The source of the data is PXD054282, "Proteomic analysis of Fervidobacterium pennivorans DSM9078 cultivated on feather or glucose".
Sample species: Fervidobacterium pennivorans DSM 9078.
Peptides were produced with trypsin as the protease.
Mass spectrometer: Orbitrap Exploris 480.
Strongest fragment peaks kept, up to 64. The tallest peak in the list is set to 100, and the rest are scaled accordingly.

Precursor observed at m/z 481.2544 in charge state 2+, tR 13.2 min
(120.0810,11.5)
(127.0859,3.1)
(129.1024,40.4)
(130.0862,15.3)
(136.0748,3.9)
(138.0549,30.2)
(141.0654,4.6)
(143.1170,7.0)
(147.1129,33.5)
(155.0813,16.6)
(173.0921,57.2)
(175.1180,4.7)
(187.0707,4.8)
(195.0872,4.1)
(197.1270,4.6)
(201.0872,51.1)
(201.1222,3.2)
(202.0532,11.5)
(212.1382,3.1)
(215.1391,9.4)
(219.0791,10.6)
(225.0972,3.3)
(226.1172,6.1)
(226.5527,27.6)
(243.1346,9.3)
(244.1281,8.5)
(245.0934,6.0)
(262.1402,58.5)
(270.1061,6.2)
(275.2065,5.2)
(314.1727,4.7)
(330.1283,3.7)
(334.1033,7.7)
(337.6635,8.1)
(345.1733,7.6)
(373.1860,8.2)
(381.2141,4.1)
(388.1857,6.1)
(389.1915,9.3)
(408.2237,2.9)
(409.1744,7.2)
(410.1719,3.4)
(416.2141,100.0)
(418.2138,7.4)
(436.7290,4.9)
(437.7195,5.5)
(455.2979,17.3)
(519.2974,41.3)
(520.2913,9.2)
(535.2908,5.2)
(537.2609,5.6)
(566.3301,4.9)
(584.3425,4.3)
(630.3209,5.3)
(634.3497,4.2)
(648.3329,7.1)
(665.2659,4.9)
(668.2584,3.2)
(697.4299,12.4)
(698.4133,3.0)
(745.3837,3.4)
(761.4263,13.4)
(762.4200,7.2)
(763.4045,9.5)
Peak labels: 173.0921 is a2+, 201.0872 is b2+, 519.2974 is y4+, 129.1024 is y1-H2O+, 147.1129 is y1+, 455.2979 is y4-CH4SO+, 130.0862 is y1-NH3+, 761.4263 is y6+, 697.4299 is y6-CH4SO+, 648.3329 is y5+, 630.3209 is y5-H2O+, 275.2065 is y2+, 436.7290 is y7-H2O++, 314.1727 is b3+, 584.3425 is y5-CH4SO+, 381.2141 is y6++
Candidates, best first:
- AELEPM(ox)KK (firm, 98%)
Formula: C41H72N10O14S; Calculated monoisotopic mass: 960.4950 Da; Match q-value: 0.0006; Stretches of unproven order: A1-E2, P5-M6